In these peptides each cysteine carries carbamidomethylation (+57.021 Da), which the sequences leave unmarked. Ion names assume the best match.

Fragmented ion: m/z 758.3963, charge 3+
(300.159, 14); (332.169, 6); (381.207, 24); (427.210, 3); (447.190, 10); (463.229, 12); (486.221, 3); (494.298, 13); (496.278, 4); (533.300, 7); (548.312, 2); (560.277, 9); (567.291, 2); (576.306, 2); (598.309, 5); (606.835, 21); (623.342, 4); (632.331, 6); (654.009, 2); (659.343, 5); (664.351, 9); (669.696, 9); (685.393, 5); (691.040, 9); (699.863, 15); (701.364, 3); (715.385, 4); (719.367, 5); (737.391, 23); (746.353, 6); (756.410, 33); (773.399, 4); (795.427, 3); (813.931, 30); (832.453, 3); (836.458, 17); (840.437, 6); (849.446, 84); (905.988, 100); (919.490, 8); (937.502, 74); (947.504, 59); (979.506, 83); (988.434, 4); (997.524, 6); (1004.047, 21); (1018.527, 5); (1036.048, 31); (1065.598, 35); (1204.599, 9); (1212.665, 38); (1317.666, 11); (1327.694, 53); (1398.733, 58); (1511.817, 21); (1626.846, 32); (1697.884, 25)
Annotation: [(494.30, "y(4)"), (623.34, "y(5) +E"), (737.39, "y(6) +N"), (836.46, "y(7) +V"), (937.50, "y(8) +T"), (1065.60, "y(9) +K"), (533.30, "y(9)^2"), (1212.67, "y(10) +F"), (606.84, "y(10)^2"), (1327.69, "y(11) +D"), (664.35, "y(11)^2"), (1398.73, "y(12) +A"), (699.86, "y(12)^2"), (1511.82, "y(13) +L"), (756.41, "y(13)^2"), (1626.85, "y(14) +D"), (813.93, "y(14)^2"), (1697.88, "y(15) +A"), (849.45, "y(15)^2"), (905.99, "y(16)^2 +L"), (979.51, "y(17)^2 +M[Oxidation]"), (1036.05, "y(18)^2 +I"), (463.23, "b(4)"), (576.31, "b(5) +L"), (719.37, "b(13)^2"), (919.49, "y(8)-H2O"), (840.44, "y(15)-H2O^2"), (947.50, "y(17)-CH4SO^2"), (1004.05, "y(18)-CH4SO^2"), (997.52, "b(10)-CH4SO"), (548.31, "a(5)"), (300.16, "internal LAD"), (447.19, "internal M[Oxidation]LAD")]
Likeliest peptide: TTIM[Oxidation]LADLADFKTVNEIYAK
Chance of being right: 99%
Other candidates: nothing close
Calculated monoisotopic mass: 2272.1661 Da; Share of listed intensity explained: 87%; Backbone bonds with an ion: 15 of 19; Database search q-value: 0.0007; Precursor neutral mass: 2272.167 Da

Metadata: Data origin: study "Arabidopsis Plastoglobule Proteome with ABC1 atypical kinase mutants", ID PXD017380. The biological source of the sample is Arabidopsis thaliana. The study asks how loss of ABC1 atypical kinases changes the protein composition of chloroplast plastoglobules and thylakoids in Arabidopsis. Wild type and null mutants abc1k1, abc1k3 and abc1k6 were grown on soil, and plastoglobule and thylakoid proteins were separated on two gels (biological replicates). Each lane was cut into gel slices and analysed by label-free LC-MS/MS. The sample: strain: Col-0; time: 2.5 weeks growth; medium: soil, 16 hour photoperiod. The protease here was trypsin. The peptides were measured on Q Exactive.